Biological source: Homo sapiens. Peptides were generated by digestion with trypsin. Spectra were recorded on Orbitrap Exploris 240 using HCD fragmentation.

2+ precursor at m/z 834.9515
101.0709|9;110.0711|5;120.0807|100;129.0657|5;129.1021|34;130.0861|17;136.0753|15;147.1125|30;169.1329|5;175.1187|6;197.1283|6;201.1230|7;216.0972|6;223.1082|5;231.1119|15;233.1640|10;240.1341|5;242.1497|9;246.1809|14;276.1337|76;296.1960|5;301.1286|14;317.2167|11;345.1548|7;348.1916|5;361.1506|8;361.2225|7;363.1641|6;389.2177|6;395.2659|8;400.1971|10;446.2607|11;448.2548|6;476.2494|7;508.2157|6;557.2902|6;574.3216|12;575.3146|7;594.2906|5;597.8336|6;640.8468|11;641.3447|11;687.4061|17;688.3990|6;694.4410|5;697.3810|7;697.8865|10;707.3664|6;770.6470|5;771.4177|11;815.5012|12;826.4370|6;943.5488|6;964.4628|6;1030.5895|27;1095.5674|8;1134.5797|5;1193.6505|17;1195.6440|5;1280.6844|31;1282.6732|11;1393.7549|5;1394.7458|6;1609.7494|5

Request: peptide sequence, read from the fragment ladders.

The precursor at m/z 834.9515 with charge 2+ has a neutral mass of 1667.888 Da.

Series: y; read from: C-terminus; start: water plus a proton (19.018):
y1 147.1125: +128.0947 = K
y2 246.1809: +99.0684 = V
y3 317.2167: +71.0358 = A
y4 446.2607: +129.0440 = E
y5 574.3216: +128.0609 = Q
y6 687.4061: +113.0845 = L/I
y7 815.5012: +128.0951 = K
y8 943.5488: +128.0476 = Q
y9 1030.5895: +87.0407 = S
y10 1193.6505: +163.0610 = Y
y11 1280.6844: +87.0339 = S
y12 1393.7549: +113.0705 = L/I
MH+ minus the last y ion: 275.14 = possibly F + Q, or K + M(+15.99)

In the b series, reading runs from the N-terminus and begins at a proton (1.007):
b 129.0657: +128.0584 = possibly Q, or A + G
b 276.1337: +147.0680 = F
b 389.2177: +113.0840 = L/I
b 476.2494: +87.0317 = S

Reading, N- to C-terminus: [128.0584]FLSYSQKLQEAVK (unresolved stretches are given as masses). L = Leu or Ile.

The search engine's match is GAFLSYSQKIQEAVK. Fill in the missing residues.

The gap of 128.0584 is GA, calculated 128.059.
Total: 1667.888 Da calculated, 1667.888 Da from the precursor.

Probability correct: 99%
Fragment matches: 101.0709 is a2 | 120.0807 is Imm-F | 129.0657 is b2 | 129.1021 is y1-H2O | 130.0861 is y1-NH3 | 136.0753 is Imm-Y | 147.1125 is y1 | 201.1230 is int. LS | 216.0972 is int. SQ | 242.1497 is int. IQ | 246.1809 is y2 | 276.1337 is b3 | 317.2167 is y3 | 348.1916 is int. FLS | 361.2225 is a4 | 389.2177 is b4 | 446.2607 is y4 | 448.2548 is a5 | 476.2494 is b5 | 557.2902 is y5-NH3 | 574.3216 is y5 | 640.8468 is y11^2+ | 641.3447 is y11^2+ M+1 | 687.4061 is y6 | 697.3810 is y12^2+ | 697.8865 is y12^2+ M+1 | 815.5012 is y7 | 826.4370 is p-NH3^2+ | 943.5488 is y8 | 1030.5895 is y9 | 1193.6505 is y10 | 1280.6844 is y11 | 1393.7549 is y12